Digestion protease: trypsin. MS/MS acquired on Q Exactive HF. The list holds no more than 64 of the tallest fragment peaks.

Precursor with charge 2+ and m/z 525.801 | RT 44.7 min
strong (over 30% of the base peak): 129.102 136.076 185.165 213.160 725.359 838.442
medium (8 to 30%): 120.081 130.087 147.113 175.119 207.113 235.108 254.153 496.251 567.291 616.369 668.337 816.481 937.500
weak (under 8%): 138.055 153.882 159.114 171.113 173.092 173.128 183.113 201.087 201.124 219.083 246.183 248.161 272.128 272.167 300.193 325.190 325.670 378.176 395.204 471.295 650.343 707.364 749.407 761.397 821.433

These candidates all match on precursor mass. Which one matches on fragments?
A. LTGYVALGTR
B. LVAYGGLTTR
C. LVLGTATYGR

Best fit: C

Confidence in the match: firm
Labelled peaks: 136.076 is Imm-Y; 171.113 is int(LG); 173.092 is int(TA); 175.119 is y1+; 185.165 is a2+; 213.160 is b2+; 325.670 is y6-H2O++; 378.176 is y3-NH3+; 395.204 is y3+; 496.251 is y4+; 567.291 is y5+; 668.337 is y6+; 725.359 is y7+; 838.442 is y8+